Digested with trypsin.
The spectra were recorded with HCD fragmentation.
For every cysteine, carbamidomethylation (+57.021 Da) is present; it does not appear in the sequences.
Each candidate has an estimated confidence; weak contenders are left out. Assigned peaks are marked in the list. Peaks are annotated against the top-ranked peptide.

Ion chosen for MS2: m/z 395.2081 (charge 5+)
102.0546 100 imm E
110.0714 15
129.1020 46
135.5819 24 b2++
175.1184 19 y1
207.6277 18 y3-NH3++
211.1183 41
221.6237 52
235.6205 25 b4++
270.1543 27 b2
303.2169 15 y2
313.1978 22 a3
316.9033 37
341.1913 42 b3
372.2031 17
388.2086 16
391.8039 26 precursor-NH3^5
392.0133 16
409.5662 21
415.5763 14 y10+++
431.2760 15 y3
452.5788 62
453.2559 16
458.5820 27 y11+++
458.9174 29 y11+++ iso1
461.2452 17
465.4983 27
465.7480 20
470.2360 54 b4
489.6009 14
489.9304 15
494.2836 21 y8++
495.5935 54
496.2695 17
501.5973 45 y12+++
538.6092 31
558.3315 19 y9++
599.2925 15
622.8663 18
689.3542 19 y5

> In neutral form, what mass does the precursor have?
(m/z − 1.00728) × 5 = 1971.004 Da.

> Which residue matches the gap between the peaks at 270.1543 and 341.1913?
With a residue mass of 71.0371, alanine (A) matches the gap of 71.0370.

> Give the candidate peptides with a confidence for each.
[+42.0106]-ARAEEEEKAKVEEQKR - confident, 99%